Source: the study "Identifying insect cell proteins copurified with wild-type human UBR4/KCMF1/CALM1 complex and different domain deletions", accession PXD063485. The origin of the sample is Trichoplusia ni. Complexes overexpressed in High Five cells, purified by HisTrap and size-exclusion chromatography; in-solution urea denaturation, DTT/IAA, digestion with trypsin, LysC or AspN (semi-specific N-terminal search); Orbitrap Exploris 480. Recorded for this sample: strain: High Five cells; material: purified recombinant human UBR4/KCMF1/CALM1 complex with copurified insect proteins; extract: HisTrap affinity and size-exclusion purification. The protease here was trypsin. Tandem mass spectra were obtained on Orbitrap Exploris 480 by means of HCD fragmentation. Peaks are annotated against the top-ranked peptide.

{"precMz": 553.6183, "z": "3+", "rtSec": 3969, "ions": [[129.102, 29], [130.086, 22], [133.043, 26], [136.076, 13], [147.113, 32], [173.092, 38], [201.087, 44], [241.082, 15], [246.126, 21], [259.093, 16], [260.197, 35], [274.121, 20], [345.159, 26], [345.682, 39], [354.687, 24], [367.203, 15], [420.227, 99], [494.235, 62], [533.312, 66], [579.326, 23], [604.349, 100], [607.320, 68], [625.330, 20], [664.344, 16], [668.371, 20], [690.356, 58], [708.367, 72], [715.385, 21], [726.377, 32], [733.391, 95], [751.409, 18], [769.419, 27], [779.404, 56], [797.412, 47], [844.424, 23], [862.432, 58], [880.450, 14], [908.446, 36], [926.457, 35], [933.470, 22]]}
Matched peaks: 129.102 y1-H2O | 130.086 y1-NH3 | 133.043 imm. C(cam) | 147.113 y1 | 173.092 internal TA | 201.087 internal AE | 241.082 internal EE-H2O | 246.126 internal LC[+57.0215]-CO | 259.093 internal EE | 260.197 y2 | 274.121 internal LC[+57.0215] | 345.159 internal ALC[+57.0215] | 354.687 b6-H2O++ | 367.203 y6++ | 420.227 y3 | 494.235 b4-H2O | 533.312 y4 | 604.349 y5 | 607.320 b5-H2O | 625.330 b5 | 668.371 internal PRELTA | 708.367 b6-H2O | 715.385 y6-H2O | 726.377 b6 | 733.391 y6 | 769.419 a7 | 779.404 b7-H2O | 797.412 b7 | 844.424 y7-H2O | 862.432 y7 | 908.446 b8-H2O | 926.457 b8 | 933.470 y8
Top candidate: EPRELTAEEALC[+57.0215]LK [0.99]
Modifications: carbamidomethylation on C12 | Chemical formula: C70H119N19O25S | Mass error: -0.9 ppm | Explained intensity: 88% | Protein match: ATP-binding cassette sub-family F member 2 (LOC113499837, A0A7E5W7J7) | Protein positions: 43-56 | Observed mass: 1657.833 Da | Order not shown by the fragments: E1-L5